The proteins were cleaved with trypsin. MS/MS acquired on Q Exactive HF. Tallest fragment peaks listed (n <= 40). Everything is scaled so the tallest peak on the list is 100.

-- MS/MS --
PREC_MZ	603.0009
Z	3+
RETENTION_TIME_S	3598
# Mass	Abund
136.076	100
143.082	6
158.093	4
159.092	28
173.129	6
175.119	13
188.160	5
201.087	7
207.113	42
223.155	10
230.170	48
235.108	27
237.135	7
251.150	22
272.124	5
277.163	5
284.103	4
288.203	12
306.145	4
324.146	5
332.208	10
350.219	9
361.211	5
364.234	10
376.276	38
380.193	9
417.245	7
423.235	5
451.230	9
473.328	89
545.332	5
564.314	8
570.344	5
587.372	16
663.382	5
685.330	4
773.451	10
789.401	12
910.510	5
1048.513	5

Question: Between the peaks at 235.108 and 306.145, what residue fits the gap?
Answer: The observed gap, 71.037, agrees with the residue mass of alanine (A), 71.037.

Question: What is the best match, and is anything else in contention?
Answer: YAAELHLVHWNPK(+229.16)
How sure: very high, 99%

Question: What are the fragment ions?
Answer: Y immonium = 136.08 | internal AA = 143.08 | W immonium = 159.09 | internal AE = 201.09 | a2 = 207.11 | internal LH-CO = 223.16 | cleaved tag = 230.17 | b2 = 235.11 | internal VH = 237.14 | internal LH = 251.15 | internal AAE = 272.12 | b3 = 306.15 | internal HW = 324.15 | internal HLV = 350.22 | internal LHL = 364.23 | y1 = 376.28 | internal ELH = 380.19 | internal AELH = 451.23 | y2 = 473.33 | y3-NH3 = 570.34 | y3 = 587.37 | b6 = 685.33 | y4 = 773.45 | y5 = 910.51

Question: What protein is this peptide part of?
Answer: Carbonic anhydrase 3 (Ca3, P16015), residues 114 to 126.

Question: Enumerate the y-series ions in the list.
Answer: y1, y2, y3, y4 and y5.

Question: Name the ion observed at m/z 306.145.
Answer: The peak at m/z 306.145 is b3: the first 3 residues (YAA), charge 1+.